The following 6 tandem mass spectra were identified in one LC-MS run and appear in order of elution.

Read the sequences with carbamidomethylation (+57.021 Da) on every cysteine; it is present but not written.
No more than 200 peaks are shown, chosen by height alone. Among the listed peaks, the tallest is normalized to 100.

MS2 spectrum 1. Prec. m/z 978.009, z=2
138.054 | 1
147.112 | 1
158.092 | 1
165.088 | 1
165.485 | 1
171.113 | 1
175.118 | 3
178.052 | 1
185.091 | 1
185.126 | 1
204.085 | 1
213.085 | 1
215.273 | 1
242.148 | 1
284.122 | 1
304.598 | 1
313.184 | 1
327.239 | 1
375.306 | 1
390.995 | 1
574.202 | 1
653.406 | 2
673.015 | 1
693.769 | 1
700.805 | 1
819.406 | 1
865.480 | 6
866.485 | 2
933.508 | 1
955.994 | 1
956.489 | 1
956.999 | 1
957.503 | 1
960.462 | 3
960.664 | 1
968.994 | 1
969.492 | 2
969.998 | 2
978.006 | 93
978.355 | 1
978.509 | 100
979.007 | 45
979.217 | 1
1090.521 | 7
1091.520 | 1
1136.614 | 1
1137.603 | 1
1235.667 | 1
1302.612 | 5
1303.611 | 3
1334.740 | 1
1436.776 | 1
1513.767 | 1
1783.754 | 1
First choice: IAGIAARPDAAEVVTCQGR, 0.90
Assigned peaks:
m/z 158.092: y1-17
m/z 171.113: int. GI
m/z 175.118: y1
m/z 185.091: int. PD-28
m/z 185.126: b2
m/z 213.085: int. PD
m/z 242.148: b3
m/z 284.122: int. PDA
m/z 313.184: int. AGIA
m/z 653.406: b7
m/z 819.406: y7
m/z 865.480: b9
m/z 866.485: b9 13C
m/z 968.994: precursor-18^2
m/z 969.492: precursor-17^2
m/z 969.998: precursor-17^2 13C
m/z 978.006: precursor^2
m/z 978.509: precursor^2 13C
m/z 979.007: precursor^2 13C2
m/z 1090.521: y10
m/z 1091.520: y10 13C
m/z 1136.614: b12
m/z 1235.667: b13
m/z 1302.612: y12
m/z 1303.611: y12 13C
m/z 1334.740: b14

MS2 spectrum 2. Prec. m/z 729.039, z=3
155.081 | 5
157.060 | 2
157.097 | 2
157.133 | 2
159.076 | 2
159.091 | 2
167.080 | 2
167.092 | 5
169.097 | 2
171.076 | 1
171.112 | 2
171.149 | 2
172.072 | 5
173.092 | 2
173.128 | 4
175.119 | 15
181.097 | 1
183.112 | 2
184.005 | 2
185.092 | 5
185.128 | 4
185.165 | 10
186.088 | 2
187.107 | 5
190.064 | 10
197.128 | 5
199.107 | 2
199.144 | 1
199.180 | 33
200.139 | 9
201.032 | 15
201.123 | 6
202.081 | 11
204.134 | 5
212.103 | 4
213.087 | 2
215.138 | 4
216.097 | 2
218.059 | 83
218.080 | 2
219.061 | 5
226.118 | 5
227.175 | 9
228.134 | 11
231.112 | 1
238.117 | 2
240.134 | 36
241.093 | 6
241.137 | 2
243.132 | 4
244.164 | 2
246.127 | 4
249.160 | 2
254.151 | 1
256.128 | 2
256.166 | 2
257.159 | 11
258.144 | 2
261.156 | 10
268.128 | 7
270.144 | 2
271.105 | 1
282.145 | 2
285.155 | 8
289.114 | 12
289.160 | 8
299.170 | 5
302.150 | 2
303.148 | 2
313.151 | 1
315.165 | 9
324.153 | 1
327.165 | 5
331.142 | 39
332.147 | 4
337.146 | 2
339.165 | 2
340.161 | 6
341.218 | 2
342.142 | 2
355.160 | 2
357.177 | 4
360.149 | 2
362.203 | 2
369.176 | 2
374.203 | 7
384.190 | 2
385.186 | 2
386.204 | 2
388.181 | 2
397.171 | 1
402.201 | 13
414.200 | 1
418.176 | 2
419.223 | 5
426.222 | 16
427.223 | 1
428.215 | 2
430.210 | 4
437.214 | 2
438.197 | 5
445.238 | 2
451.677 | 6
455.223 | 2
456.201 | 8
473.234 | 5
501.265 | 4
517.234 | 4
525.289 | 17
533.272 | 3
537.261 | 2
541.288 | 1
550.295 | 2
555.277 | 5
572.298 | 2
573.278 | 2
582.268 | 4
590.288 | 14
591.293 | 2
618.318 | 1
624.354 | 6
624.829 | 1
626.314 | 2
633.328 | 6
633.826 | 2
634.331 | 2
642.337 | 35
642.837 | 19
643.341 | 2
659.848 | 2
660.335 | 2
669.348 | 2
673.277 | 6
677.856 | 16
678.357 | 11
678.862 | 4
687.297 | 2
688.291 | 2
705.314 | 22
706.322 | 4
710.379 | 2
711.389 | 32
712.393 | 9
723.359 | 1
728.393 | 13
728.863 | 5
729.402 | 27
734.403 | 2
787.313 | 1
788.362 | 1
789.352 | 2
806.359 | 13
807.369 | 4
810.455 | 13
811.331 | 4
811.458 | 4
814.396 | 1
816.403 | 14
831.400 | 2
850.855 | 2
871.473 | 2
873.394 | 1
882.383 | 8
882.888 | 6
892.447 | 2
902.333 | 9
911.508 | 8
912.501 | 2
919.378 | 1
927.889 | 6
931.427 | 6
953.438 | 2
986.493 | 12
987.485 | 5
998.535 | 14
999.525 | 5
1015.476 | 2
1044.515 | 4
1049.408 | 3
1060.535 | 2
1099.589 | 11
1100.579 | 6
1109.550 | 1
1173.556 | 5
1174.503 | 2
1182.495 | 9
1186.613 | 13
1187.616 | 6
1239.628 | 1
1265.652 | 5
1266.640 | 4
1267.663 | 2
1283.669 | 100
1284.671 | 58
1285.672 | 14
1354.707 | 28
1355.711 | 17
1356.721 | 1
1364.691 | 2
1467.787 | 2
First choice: GCIVSSNIAPSTSTVSVVHNR, 0.99
Assigned peaks:
m/z 157.097: int. PS-28
m/z 157.133: int. IA-28
m/z 167.080: int. PS-18
m/z 169.097: int. AP
m/z 171.149: int. VV-28
m/z 173.128: int. TV-28
m/z 175.119: y1
m/z 183.112: int. TV-18
m/z 185.092: int. PS
m/z 185.128: int. IA
m/z 187.107: int. VS
m/z 190.064: a2
m/z 199.144: int. VV
m/z 200.139: int. NI-28
m/z 201.123: int. TV
m/z 202.081: int. SN
m/z 218.059: b2
m/z 219.061: b2 13C
m/z 228.134: int. NI
m/z 238.117: int. APS-18
m/z 256.128: int. APS
m/z 271.105: int. SSN-18
m/z 289.114: int. SSN
m/z 289.160: y2
m/z 299.170: int. NIA
m/z 303.148: a3
m/z 315.165: int. SNI
m/z 331.142: b3
m/z 332.147: b3 13C
m/z 357.177: int. APST
m/z 386.204: int. SNIA
m/z 388.181: int. VSSN
m/z 426.222: y3
m/z 427.223: y3 13C
m/z 430.210: b4
m/z 525.289: y4
m/z 541.288: y10-18^2
m/z 550.295: y10^2
m/z 624.354: y5
m/z 633.328: y12-18^2
m/z 633.826: y12-18^2 13C
m/z 634.331: y12-18^2 13C2
m/z 642.337: y12^2
m/z 642.837: y12^2 13C
m/z 643.341: y12^2 13C2
m/z 669.348: y13-17^2
m/z 677.856: y13^2
m/z 678.357: y13^2 13C
m/z 678.862: y13^2 13C2
m/z 711.389: y6
m/z 712.393: y6 13C
m/z 723.359: precursor-17^3
m/z 734.403: y14^2
m/z 810.455: y7
m/z 811.458: y7 13C
m/z 831.400: b8
m/z 911.508: y8
m/z 998.535: y9
m/z 1099.589: y10
m/z 1186.613: y11
m/z 1187.616: y11 13C
m/z 1265.652: y12-18
m/z 1283.669: y12
m/z 1284.671: y12 13C
m/z 1285.672: y12 13C2
m/z 1354.707: y13
m/z 1355.711: y13 13C
m/z 1356.721: y13 13C2
m/z 1467.787: y14

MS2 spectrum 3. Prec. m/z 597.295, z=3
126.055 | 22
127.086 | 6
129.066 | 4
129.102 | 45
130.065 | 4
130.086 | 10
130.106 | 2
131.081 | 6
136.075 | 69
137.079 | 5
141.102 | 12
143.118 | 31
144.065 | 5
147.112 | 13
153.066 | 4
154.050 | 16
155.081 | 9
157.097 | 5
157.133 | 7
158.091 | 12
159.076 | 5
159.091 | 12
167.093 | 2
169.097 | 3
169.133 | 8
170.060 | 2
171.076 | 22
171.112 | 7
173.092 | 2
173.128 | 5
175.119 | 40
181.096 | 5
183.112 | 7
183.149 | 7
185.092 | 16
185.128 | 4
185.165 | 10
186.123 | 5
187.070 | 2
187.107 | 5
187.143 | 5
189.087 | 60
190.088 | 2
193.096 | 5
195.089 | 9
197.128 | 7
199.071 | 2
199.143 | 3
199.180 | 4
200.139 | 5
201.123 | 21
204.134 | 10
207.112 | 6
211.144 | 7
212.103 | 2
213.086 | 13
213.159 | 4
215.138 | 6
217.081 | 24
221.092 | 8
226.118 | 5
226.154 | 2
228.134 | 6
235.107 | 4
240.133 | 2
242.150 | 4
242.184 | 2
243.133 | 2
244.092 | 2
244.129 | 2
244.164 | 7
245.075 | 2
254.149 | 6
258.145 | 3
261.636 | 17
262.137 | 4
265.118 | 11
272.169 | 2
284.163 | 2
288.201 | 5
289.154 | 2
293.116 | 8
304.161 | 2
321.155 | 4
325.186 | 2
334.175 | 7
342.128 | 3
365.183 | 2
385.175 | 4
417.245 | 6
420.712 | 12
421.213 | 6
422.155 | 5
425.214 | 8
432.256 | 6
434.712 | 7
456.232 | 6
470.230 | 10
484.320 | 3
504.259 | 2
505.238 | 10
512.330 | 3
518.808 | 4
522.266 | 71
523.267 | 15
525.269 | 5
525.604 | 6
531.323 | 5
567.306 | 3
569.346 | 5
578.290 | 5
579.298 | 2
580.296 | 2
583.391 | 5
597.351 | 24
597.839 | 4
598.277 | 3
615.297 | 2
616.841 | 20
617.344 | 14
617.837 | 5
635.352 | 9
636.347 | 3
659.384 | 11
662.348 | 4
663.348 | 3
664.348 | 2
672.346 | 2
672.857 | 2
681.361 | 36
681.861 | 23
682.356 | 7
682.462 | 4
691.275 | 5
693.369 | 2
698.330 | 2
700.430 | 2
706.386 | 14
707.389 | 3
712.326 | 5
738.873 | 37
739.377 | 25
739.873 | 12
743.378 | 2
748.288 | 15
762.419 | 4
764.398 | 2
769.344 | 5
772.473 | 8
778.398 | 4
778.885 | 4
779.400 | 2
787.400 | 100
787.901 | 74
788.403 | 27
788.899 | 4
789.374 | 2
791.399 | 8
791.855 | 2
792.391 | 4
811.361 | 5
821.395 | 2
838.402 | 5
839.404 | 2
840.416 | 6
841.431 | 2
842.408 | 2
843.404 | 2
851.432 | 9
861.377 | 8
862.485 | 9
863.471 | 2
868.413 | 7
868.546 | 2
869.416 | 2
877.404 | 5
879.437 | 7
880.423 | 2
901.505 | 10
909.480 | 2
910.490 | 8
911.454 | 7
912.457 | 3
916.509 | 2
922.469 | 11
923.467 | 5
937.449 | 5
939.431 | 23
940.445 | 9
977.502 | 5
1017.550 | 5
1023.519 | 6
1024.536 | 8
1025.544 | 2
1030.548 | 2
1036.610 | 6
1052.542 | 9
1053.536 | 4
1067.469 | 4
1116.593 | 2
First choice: SEPDEVRDGVALPSYR, 0.99
Assigned peaks:
m/z 129.102: int. GV-28
m/z 130.106: int. GV-28 13C
m/z 136.075: imm. Y
m/z 137.079: imm. Y 13C
m/z 143.118: int. VA-28
m/z 157.097: int. GV
m/z 157.133: int. AL-28
m/z 158.091: y1-17
m/z 171.112: int. VA
m/z 175.119: y1
m/z 183.149: int. LP-28
m/z 185.092: int. PS
m/z 185.128: int. AL
m/z 189.087: a2
m/z 190.088: a2 13C
m/z 199.071: b2-18
m/z 211.144: int. LP
m/z 213.086: int. PD
m/z 217.081: b2
m/z 228.134: int. GVA
m/z 245.075: int. DE
m/z 261.636: y4^2
m/z 262.137: y4^2 13C
m/z 321.155: y2-17
m/z 342.128: int. EPD
m/z 425.214: y3
m/z 504.259: y4-18
m/z 505.238: y4-17
m/z 522.266: y4
m/z 523.267: y4 13C
m/z 525.269: y14^3
m/z 525.604: y14^3 13C
m/z 567.306: y10^2
m/z 616.841: y11^2
m/z 617.344: y11^2 13C
m/z 635.352: y5
m/z 681.361: y12^2
m/z 681.861: y12^2 13C
m/z 706.386: y6
m/z 707.389: y6 13C
m/z 712.326: int. PDEVRD
m/z 738.873: y13^2
m/z 739.377: y13^2 13C
m/z 739.873: y13^2 13C2
m/z 778.398: y14-18^2
m/z 778.885: y14-17^2
m/z 787.400: y14^2
m/z 787.901: y14^2 13C
m/z 788.403: y14^2 13C2
m/z 788.899: y14^2 13C3
m/z 862.485: y8
m/z 977.502: y9
m/z 1067.469: b10-17
Probable co-eluting peptide: YEELQVTVGR [z=2] - b3 422.155, y4 432.256, y5 531.323, y6 659.384, y8 901.505, y9 1030.548

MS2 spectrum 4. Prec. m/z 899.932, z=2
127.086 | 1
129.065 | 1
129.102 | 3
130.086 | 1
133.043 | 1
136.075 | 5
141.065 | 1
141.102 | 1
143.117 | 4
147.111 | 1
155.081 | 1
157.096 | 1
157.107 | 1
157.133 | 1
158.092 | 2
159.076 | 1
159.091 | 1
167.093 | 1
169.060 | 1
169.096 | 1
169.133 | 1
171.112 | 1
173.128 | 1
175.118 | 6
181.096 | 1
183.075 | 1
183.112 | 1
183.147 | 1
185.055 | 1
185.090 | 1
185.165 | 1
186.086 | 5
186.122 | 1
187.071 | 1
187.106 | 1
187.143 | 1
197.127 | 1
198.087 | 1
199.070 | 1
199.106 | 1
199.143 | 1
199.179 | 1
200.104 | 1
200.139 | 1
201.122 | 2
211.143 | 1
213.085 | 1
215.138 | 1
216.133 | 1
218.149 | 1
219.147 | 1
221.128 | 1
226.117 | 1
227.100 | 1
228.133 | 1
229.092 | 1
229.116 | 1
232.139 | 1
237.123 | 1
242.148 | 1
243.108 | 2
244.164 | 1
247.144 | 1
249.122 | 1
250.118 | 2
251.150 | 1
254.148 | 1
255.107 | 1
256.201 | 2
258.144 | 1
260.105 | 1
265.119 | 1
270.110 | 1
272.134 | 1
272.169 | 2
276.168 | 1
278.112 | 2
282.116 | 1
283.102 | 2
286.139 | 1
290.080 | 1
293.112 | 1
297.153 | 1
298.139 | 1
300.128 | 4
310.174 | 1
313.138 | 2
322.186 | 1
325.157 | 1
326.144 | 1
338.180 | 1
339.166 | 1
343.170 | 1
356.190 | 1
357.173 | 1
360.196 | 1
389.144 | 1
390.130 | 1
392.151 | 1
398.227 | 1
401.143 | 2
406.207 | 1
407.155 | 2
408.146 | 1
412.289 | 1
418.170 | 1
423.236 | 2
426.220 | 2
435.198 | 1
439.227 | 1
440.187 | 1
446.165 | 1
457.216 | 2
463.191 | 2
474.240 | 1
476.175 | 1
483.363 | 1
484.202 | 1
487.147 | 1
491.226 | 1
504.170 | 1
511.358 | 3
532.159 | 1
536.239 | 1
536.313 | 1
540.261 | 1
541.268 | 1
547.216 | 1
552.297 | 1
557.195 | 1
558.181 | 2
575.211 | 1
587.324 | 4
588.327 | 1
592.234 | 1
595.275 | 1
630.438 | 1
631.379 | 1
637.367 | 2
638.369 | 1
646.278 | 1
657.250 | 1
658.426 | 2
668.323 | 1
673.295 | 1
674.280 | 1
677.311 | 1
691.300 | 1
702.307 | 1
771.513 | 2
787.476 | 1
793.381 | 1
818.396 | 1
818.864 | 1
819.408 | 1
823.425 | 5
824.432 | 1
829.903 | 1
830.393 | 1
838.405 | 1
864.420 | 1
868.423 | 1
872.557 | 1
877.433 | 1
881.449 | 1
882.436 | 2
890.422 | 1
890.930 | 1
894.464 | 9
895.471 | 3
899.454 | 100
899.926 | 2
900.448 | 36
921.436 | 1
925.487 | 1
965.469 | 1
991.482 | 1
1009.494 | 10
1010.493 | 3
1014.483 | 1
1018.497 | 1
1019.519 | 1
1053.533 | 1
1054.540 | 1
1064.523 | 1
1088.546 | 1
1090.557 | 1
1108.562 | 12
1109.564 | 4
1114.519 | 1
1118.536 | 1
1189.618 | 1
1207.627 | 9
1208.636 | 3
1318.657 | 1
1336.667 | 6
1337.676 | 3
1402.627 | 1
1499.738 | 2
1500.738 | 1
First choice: ANNYEVVDAGETITFR, 0.99
Assigned peaks:
m/z 129.065: int. AG
m/z 136.075: imm. Y
m/z 157.107: y1-18
m/z 158.092: a2
m/z 159.076: int. DA-28
m/z 169.060: b2-17
m/z 175.118: y1
m/z 186.086: b2
m/z 187.071: int. DA
m/z 187.143: int. TI-28
m/z 197.127: int. TI-18
m/z 199.143: int. VV
m/z 201.122: int. EV-28
m/z 215.138: int. TI
m/z 221.128: int. TF-28
m/z 229.092: int. NN
m/z 229.116: int. EV
m/z 249.122: int. TF
m/z 250.118: int. NY-28
m/z 265.119: int. YE-28
m/z 272.134: a3
m/z 278.112: int. NY
m/z 282.116: b3-18
m/z 283.102: b3-17
m/z 286.139: int. VDA
m/z 293.112: int. YE
m/z 300.128: b3
m/z 322.186: y2
m/z 389.144: int. NYE-18
m/z 406.207: y3-17
m/z 407.155: int. NYE
m/z 423.236: y3
m/z 435.198: a4
m/z 439.227: y8-17^2
m/z 446.165: b4-17
m/z 463.191: b4
m/z 536.313: y4
m/z 575.211: b5-17
m/z 592.234: b5
m/z 637.367: y5
m/z 638.369: y5 13C
m/z 673.295: b6-18
m/z 674.280: b6-17
m/z 691.300: b6
m/z 823.425: y7
m/z 824.432: y7 13C
m/z 864.420: y15^2
m/z 877.433: y8-17
m/z 894.464: y8
m/z 895.471: y8 13C
m/z 899.926: precursor^2
m/z 991.482: y9-18
m/z 1009.494: y9
m/z 1010.493: y9 13C
m/z 1090.557: y10-18
m/z 1108.562: y10
m/z 1109.564: y10 13C
m/z 1189.618: y11-18
m/z 1207.627: y11
m/z 1208.636: y11 13C
m/z 1318.657: y12-18
m/z 1336.667: y12
m/z 1337.676: y12 13C
m/z 1499.738: y13
m/z 1500.738: y13 13C

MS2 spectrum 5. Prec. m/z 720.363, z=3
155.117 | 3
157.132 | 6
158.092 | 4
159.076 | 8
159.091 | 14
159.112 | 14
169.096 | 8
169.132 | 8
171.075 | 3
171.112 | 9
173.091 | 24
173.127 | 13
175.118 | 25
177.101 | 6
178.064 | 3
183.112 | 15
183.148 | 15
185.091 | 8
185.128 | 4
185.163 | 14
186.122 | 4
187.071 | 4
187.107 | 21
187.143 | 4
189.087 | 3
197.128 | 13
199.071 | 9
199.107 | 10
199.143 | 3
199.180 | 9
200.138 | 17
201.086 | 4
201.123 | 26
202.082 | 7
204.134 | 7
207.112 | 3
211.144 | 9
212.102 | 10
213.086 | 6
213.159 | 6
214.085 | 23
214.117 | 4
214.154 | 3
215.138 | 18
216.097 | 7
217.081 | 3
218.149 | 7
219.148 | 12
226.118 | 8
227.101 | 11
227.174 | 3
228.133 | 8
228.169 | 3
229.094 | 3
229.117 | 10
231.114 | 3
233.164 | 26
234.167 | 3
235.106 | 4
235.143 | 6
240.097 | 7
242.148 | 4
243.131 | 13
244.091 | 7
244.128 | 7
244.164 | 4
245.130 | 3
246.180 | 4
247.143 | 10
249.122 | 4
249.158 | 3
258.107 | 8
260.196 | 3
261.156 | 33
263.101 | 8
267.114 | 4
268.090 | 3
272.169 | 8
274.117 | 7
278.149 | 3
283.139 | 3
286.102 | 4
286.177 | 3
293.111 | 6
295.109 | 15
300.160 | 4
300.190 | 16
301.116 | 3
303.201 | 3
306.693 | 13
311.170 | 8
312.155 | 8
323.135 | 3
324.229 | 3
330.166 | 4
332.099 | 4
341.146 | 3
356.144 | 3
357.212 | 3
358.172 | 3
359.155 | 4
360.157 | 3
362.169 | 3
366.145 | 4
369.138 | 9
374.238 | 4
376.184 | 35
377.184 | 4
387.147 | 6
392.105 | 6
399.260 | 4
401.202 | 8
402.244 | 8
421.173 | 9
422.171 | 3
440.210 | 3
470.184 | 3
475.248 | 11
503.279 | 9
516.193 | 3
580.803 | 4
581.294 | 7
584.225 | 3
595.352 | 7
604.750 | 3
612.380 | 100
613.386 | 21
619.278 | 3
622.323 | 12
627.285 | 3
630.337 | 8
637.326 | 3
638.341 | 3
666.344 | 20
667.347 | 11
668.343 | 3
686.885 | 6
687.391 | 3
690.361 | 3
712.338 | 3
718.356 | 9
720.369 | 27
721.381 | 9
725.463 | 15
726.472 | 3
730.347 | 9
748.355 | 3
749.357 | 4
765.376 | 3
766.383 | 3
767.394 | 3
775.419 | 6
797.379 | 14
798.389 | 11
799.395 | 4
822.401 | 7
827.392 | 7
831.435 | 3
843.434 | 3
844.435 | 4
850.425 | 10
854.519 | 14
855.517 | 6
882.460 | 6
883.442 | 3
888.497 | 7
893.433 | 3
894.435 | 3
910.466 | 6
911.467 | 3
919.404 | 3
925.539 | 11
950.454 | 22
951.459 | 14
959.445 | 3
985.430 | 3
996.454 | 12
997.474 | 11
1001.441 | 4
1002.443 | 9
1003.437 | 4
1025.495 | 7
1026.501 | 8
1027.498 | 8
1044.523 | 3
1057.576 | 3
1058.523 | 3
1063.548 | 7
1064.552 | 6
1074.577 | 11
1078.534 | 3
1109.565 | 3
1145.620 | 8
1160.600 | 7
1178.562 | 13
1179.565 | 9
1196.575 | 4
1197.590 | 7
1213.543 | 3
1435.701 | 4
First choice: SVLVCNGICCAAEIPIINR, 0.99
Assigned peaks:
m/z 158.092: y1-17
m/z 159.112: a2
m/z 169.096: b2-18
m/z 175.118: y1
m/z 187.107: b2
m/z 300.190: b3
m/z 306.693: y5^2
m/z 324.229: int. IPI
m/z 332.099: int. CNG
m/z 392.105: int. CCA
m/z 399.260: b4
m/z 402.244: y3
m/z 595.352: y5-17
m/z 612.380: y5
m/z 613.386: y5 13C
m/z 712.338: b7-18
m/z 725.463: y6
m/z 726.472: y6 13C
m/z 730.347: b7
m/z 843.434: b8
m/z 925.539: y8

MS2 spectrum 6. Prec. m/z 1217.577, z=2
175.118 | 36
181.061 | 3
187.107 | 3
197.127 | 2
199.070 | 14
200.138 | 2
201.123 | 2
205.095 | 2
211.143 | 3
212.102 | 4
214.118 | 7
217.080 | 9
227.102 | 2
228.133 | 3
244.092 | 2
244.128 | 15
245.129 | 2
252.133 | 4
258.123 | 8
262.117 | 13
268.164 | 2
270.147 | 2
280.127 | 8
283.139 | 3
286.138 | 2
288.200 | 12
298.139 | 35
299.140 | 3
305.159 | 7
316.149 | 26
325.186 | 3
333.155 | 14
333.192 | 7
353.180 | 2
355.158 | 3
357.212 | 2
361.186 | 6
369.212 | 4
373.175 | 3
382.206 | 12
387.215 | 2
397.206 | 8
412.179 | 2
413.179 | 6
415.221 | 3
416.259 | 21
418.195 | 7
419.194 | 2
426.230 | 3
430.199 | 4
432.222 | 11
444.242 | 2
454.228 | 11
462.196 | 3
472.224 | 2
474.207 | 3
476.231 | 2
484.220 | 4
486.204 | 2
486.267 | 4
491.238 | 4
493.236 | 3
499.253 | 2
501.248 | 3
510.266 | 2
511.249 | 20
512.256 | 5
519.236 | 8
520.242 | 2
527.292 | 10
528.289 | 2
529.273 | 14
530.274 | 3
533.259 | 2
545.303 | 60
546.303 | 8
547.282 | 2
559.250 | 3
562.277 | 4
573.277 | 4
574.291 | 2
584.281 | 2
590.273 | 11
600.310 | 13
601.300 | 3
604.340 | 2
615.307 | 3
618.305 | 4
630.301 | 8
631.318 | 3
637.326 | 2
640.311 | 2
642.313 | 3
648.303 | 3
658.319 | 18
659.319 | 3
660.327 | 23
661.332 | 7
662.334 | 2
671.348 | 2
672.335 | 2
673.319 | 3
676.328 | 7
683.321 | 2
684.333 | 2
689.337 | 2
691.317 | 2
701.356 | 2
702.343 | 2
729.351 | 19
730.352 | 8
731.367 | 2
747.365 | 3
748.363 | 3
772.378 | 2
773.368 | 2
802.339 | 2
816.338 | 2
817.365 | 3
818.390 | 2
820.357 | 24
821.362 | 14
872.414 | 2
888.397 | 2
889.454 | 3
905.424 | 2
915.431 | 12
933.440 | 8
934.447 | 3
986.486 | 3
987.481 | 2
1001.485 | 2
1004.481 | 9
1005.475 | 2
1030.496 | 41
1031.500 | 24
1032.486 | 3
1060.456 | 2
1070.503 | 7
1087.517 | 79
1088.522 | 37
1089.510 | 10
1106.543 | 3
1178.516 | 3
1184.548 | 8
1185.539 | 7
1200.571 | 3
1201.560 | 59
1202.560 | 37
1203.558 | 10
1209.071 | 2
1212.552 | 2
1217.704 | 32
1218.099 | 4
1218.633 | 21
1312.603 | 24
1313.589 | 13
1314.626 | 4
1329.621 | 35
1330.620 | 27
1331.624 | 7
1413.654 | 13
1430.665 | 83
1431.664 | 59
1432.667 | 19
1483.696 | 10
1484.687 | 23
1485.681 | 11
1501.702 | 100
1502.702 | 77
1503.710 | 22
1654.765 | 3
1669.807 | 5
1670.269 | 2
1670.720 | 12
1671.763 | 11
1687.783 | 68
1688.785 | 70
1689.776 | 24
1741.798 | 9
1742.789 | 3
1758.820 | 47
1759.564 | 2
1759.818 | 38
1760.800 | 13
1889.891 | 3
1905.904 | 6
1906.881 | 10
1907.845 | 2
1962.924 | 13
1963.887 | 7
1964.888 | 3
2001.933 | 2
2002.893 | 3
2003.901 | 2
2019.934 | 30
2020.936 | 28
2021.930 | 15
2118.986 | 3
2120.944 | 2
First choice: ESVVGGFAWATQNGPLCDEQLR, 0.99
Assigned peaks:
m/z 175.118: y1
m/z 187.107: int. SV
m/z 199.070: b2-18
m/z 205.095: int. GF
m/z 211.143: int. PL
m/z 214.118: int. VGG
m/z 217.080: b2
m/z 258.123: int. AW
m/z 262.117: int. GGF
m/z 268.164: int. GPL
m/z 288.200: y2
m/z 298.139: b3-18
m/z 299.140: b3-18 13C
m/z 316.149: b3
m/z 333.155: int. GGFA
m/z 361.186: int. VGGF
m/z 382.206: int. NGPL
m/z 397.206: b4-18
m/z 415.221: b4
m/z 416.259: y3
m/z 454.228: b5-18
m/z 476.231: int. FAWA
m/z 486.204: int. PLCD
m/z 511.249: b6-18
m/z 512.256: b6-18 13C
m/z 527.292: y4-18
m/z 545.303: y4
m/z 546.303: y4 13C
m/z 642.313: y5-18
m/z 658.319: b7-18
m/z 659.319: b7-18 13C
m/z 660.327: y5
m/z 661.332: y5 13C
m/z 662.334: y5 13C2
m/z 676.328: b7
m/z 729.351: b8-18
m/z 730.352: b8-18 13C
m/z 747.365: b8
m/z 748.363: b8 13C
m/z 820.357: y6
m/z 821.362: y6 13C
m/z 915.431: b9-18
m/z 933.440: b9
m/z 934.447: b9 13C
m/z 1004.481: b10
m/z 1030.496: y8
m/z 1031.500: y8 13C
m/z 1087.517: y9
m/z 1088.522: y9 13C
m/z 1201.560: y10
m/z 1202.560: y10 13C
m/z 1203.558: y10 13C2
m/z 1209.071: precursor-17^2
m/z 1312.603: y11-17
m/z 1329.621: y11
m/z 1330.620: y11 13C
m/z 1331.624: y11 13C2
m/z 1430.665: y12
m/z 1431.664: y12 13C
m/z 1432.667: y12 13C2
m/z 1483.696: b15-18
m/z 1484.687: b15-17
m/z 1485.681: b15-17 13C
m/z 1501.702: b15
m/z 1502.702: b15 13C
m/z 1503.710: b15 13C2
m/z 1687.783: y14
m/z 1688.785: y14 13C
m/z 1689.776: y14 13C2
m/z 1741.798: y15-17
m/z 1742.789: y15-17 13C
m/z 1758.820: y15
m/z 1759.818: y15 13C
m/z 1962.924: y17
m/z 2001.933: y18-18
m/z 2002.893: y18-17
m/z 2003.901: y18-17 13C
m/z 2019.934: y18
m/z 2020.936: y18 13C
m/z 2021.930: y18 13C2
m/z 2118.986: y19

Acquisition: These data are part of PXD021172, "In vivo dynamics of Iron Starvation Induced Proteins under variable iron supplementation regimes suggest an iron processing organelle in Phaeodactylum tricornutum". Sample origin: Phaeodactylum tricornutum. Digestion was done with trypsin. Run on Q Exactive Plus.